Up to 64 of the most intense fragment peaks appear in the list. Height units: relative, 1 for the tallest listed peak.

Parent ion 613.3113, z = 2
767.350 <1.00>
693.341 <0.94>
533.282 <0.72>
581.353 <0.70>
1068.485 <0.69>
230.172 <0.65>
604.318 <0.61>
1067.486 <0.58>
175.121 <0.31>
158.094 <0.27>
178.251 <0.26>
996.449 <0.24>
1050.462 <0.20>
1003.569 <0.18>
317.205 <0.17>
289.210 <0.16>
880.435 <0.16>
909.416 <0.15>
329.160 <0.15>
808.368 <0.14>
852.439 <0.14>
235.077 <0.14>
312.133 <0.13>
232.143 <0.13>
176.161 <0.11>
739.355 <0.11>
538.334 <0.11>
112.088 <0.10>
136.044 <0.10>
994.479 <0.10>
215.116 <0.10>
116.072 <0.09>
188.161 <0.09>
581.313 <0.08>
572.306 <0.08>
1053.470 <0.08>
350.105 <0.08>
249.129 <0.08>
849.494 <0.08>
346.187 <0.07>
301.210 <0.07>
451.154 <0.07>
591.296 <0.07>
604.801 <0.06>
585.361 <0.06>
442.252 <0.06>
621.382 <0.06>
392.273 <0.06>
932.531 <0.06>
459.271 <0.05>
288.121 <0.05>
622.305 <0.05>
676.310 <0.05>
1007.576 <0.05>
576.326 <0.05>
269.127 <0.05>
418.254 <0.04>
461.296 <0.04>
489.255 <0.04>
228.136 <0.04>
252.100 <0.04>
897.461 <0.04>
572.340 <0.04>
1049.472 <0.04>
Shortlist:
1. [TMT6plex]-STDAM[Dioxidation]INGR (good)
Mods: a TMT 6/10/11-plex tag on the N-terminus and dioxidation on M5
Formula: C45[13C]4H85N14[15N]O19S
Intensity explained: 60%
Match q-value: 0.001
Source protein: Flagellar hook protein FlgE (Dhaf_4124, B8FTP1)
Species: Desulfitobacterium hafniense
Stretches of unproven order: none
Labelled peaks:
175.121,y1
232.143,y2
346.187,y3
459.271,y4
622.305,y5
693.341,y6
808.368,y7
909.416,y8
317.205,b1
418.254,b2
533.282,b3
604.318,b4
767.350,b5
880.435,b6
994.479,b7
158.094,y1-NH3
215.116,y2-NH3
329.160,y3-NH3
676.310,y6-NH3
289.210,a1
576.326,a4
739.355,a5
852.439,a6
604.801,p-NH3 2+
228.136,internal-IN
235.077,internal-AM[Dioxidation]
288.121,internal-TDA
350.105,internal-DAM[Dioxidation]
451.154,internal-TDAM[Dioxidation]
112.088,immonium R-NH3
230.172,cleaved tag

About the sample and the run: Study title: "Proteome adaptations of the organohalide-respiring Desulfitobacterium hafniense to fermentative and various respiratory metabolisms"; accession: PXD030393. organism=Desulfitobacterium hafniense DCB-2. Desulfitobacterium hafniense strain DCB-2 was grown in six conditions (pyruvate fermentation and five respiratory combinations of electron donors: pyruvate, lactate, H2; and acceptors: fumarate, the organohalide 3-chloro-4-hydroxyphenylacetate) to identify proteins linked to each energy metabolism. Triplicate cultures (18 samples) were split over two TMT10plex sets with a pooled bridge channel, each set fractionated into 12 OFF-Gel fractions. The sample: strain: DCB-2; material: cells; extract: OFF-Gel peptide fraction; fraction: 07. The peptides come from proteins digested with trypsin. Measured on Orbitrap Fusion Lumos (HCD).